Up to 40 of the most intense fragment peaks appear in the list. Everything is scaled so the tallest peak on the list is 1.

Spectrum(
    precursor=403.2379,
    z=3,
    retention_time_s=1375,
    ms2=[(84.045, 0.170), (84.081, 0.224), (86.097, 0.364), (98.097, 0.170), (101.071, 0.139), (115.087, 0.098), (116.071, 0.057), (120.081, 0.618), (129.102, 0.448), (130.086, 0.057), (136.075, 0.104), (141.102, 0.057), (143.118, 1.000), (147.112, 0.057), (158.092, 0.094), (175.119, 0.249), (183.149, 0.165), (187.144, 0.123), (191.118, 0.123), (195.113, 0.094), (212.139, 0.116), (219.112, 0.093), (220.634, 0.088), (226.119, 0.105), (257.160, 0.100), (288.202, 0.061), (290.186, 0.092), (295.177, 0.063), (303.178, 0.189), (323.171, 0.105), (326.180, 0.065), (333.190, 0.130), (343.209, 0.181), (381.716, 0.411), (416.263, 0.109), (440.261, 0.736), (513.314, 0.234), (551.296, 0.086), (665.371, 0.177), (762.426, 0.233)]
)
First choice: (+57.02)-LFKPPQPPAR, 50% or LFK(+57.02)PPQPPAR, 25% or other, 25%
Precursor neutral mass: 1206.692 Da
Assigned peaks for the first candidate:
84.05  Q-NH3 immonium
84.08  K-NH3 immonium
86.10  L/I immonium
101.07  Q immonium
120.08  F immonium
143.12  a1
158.09  y1-NH3
175.12  y1
195.11  internal-PP
220.63  y4^2
226.12  internal-PQ
290.19  a2
323.17  internal-PPQ
326.18  y3-NH3
333.19  y6^2
343.21  y3
381.72  y7^2
440.26  y4
551.30  y5-NH3
665.37  y6
762.43  y7

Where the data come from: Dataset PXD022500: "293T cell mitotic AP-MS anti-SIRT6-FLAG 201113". Sample origin: Homo sapiens. Sample details: strain: HEK293T; material: cells; treatment: paclitaxel (mitotic arrest); time: mitosis; medium: DMEM with 10% fetal bovine serum; extract: anti-FLAG immunoprecipitation, in-gel digest. Peptides were generated by digestion with trypsin. Which instrument and fragmentation? Q Exactive HF and HCD.